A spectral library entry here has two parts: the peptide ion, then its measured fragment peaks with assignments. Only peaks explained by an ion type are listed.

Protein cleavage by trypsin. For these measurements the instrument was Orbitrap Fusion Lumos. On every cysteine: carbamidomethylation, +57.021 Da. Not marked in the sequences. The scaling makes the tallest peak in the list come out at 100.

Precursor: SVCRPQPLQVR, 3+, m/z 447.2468
133.043 ... 1 immonium C(cam)
158.093 ... 2 y1-NH3
159.113 ... 41 a2
175.119 ... 5 y1
187.107 ... 4 b2
226.120 ... 1 PQ internal
274.188 ... 1 y2
317.138 ... 5 CR internal
339.203 ... 1 QPL internal
402.245 ... 4 y3
515.331 ... 4 y4
542.250 ... 6 CRPQ internal
595.356 ... 1 y5-NH3
612.381 ... 13 y5
728.347 ... 2 b6
837.489 ... 14 y7
993.595 ... 5 y8
1136.597 ... 8 y9-NH3
1153.623 ... 100 y9
1252.694 ... 6 y10
Est. probability: 0.99